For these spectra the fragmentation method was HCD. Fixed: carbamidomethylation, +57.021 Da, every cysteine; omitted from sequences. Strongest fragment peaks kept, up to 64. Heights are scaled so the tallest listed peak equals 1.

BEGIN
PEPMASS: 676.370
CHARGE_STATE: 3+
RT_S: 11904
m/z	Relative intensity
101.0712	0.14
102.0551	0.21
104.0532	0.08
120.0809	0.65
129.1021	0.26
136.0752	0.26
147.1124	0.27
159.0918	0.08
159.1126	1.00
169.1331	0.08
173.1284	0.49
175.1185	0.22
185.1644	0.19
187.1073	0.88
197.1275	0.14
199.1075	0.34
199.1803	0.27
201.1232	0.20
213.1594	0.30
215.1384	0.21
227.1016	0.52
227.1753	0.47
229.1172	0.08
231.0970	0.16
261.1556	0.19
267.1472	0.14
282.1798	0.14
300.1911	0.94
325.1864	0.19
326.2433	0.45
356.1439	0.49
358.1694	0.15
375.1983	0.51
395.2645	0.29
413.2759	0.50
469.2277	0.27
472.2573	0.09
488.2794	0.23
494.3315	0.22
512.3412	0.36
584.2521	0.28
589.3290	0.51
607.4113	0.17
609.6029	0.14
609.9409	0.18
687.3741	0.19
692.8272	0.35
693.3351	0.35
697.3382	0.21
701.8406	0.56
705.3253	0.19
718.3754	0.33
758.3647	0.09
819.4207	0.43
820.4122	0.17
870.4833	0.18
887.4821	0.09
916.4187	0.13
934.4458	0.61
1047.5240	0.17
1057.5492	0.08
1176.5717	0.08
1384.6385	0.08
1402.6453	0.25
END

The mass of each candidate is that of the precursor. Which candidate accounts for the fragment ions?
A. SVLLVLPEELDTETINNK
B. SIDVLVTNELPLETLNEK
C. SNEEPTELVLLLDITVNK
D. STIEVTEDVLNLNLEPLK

SVLLVLPEELDTETINNK, candidate A. Totals of matched b and y ions: 15 for A, 3 for B, 2 for C and 2 for D.

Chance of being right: 99%
Assigned peaks:
mz,ion
102.0551,Imm-E
129.1021,y1-H2O
147.1124,y1
159.1126,a2
185.1644,int(VL-CO)
187.1073,b2
197.1275,int(TI-H2O)
199.1075,int(PE-CO)
199.1803,int(LL-CO)
201.1232,int(LD-CO)
213.1594,int(VL)
215.1384,int(TI)
227.1016,int(PE)
227.1753,int(LL)
229.1172,int(LD)
231.0970,int(TE)
261.1556,y2
282.1798,b3-H2O
300.1911,b3
326.2433,int(VLL)
356.1439,int(PEE)
358.1694,y3-NH3
375.1983,y3
395.2645,b4-H2O
413.2759,b4
469.2277,int(LPEE)
488.2794,y4
494.3315,b5-H2O
512.3412,b5
584.2521,int(PEELD)
589.3290,y5
607.4113,b6-H2O
692.8272,y12-H2O²⁺
693.3351,y12-H2O²⁺ 13C
701.8406,y12²⁺
718.3754,y6
819.4207,y7
934.4458,y8
1047.5240,y9
1176.5717,y10
1384.6385,y12-H2O